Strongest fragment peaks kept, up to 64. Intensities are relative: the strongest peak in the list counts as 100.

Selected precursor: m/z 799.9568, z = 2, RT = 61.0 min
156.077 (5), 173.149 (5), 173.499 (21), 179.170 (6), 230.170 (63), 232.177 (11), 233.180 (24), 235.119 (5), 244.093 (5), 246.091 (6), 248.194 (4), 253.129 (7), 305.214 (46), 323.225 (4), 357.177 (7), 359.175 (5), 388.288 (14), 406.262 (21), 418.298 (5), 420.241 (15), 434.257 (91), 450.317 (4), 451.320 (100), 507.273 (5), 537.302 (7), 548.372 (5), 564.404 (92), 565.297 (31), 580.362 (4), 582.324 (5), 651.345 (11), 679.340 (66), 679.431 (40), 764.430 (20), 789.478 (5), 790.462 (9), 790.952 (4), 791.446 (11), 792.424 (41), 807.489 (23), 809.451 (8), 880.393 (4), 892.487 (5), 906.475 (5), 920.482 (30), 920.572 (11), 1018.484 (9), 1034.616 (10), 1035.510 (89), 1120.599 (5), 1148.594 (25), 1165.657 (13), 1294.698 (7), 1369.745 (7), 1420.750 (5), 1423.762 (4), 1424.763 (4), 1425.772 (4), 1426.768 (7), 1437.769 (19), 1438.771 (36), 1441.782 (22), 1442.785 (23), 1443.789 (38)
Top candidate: (+304.21)-EMNLQDIK(+304.21) (99%)
Mods: a TMTpro tag on the N-terminus and a TMTpro tag on K8; Monoisotopic mass: 1597.8995 Da; Bonds covered: 7 of 7; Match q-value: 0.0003; Observed mass: 1597.899 Da
Annotated peaks:
internal QD 244.093
internal MN 246.091
cleaved tag 305.214
internal LQD 357.177
internal MNL 359.175
a1 406.262
b1 434.257
y1 451.320
a2 537.302
y2 564.404
b2 565.297
a3 651.345
b3 679.340
y3 679.431
a4 764.430
y4-18 789.478
y4-17 790.462
precursor-18^2 790.952
precursor-17^2 791.446
b4 792.424
y4 807.489
a5 892.487
b5 920.482
y5 920.572
b6-17 1018.484
y6 1034.616
b6 1035.510
a7 1120.599
b7 1148.594
y7 1165.657

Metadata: The sample was prepared from Rattus norvegicus. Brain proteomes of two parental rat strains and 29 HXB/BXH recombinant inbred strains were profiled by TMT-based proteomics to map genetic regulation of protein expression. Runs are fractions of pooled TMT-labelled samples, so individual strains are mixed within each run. Protein digestion was performed with trypsin. Precursors were fragmented using HCD; instrument: Orbitrap Fusion.